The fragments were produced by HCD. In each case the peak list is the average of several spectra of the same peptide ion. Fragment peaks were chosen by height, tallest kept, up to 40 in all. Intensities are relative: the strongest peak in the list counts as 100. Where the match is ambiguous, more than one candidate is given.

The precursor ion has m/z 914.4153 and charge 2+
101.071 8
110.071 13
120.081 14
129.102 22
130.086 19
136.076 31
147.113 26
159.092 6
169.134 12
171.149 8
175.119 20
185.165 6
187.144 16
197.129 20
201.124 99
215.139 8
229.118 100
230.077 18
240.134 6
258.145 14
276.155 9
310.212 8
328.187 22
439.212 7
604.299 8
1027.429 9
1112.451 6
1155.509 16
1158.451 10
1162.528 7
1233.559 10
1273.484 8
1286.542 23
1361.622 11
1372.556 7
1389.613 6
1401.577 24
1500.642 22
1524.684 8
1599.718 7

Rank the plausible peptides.
DLVVDMGQFYAQYEK with a sodium ion in place of a proton (+21.982 Da); the site is not settled [99%]

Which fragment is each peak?
101.071 is immonium Q, 120.081 is immonium F, 129.102 is y1-18, 130.086 is y1-17, 136.076 is immonium Y, 147.113 is y1, 201.124 is a2, 229.118 is b2, 258.145 is y2-18, 276.155 is y2, 328.187 is b3, 1361.622 is a12, 1389.613 is b12, 1401.577 is y11, 1500.642 is y12, 1599.718 is y13

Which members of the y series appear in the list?
y1, y2, y11, y12 and y13.

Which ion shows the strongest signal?
The m/z 229.118 peak is b2, meaning the first 2 residues (DL), charge 1+.